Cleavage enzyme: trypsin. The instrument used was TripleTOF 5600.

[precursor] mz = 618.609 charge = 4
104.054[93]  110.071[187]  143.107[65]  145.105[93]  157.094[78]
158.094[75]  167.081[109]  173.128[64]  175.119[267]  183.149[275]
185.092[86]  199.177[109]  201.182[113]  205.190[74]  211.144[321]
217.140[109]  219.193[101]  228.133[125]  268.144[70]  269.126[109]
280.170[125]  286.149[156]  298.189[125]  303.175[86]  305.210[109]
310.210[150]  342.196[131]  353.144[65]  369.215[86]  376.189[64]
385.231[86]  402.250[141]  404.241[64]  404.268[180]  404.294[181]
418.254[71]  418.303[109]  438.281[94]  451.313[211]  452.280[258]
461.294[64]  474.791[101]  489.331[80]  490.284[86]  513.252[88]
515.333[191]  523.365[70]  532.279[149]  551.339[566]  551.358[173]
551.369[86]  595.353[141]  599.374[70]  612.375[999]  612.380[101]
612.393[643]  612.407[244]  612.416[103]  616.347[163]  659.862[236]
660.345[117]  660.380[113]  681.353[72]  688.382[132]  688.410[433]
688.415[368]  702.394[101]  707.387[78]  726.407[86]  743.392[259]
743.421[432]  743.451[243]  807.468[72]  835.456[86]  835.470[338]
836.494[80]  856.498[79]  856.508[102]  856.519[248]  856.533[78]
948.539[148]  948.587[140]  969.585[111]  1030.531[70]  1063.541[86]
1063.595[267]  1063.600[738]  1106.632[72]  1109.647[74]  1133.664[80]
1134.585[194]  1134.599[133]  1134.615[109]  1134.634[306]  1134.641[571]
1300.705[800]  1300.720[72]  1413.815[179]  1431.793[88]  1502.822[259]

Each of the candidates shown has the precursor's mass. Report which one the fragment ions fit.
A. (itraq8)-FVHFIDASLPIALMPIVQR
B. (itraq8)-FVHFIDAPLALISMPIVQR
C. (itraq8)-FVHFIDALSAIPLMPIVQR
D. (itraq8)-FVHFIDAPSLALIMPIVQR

Choice D ((itraq8)-FVHFIDAPSLALIMPIVQR). The b and y ions that match come to 15 for A, 14 for B, 14 for C and 19 for D.

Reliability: very high, 99%
Peak labels:
- 1300.705: b9-H2O+
- 688.410: b3+
- 743.421: y6+
- 835.470: b4+
- 1134.634: b7+
- 1063.595: b6+
- 175.119: y1+
- 1502.822: b11+
- 452.280: b1+
- 659.862: b9++
- 515.333: y4+
- 110.071: imm. H
- 551.358: b2+
- 616.347: b8++
- 286.149: y2-NH3+
- 310.210: internal-PIV
- 402.250: y3+
- 595.353: y5-NH3+
- 969.585: y8+
- 856.508: y7+
- 474.791: b5++
- 612.380: y5+
- 104.054: imm. M
- 1431.793: b10+
- 303.175: y2+
- 369.215: internal-APSL
- 726.407: y6-NH3+
- 707.387: b10-H2O++
- 158.094: y1-NH3+
- 1106.632: a7+
- 523.365: a2+
- 376.189: internal-FID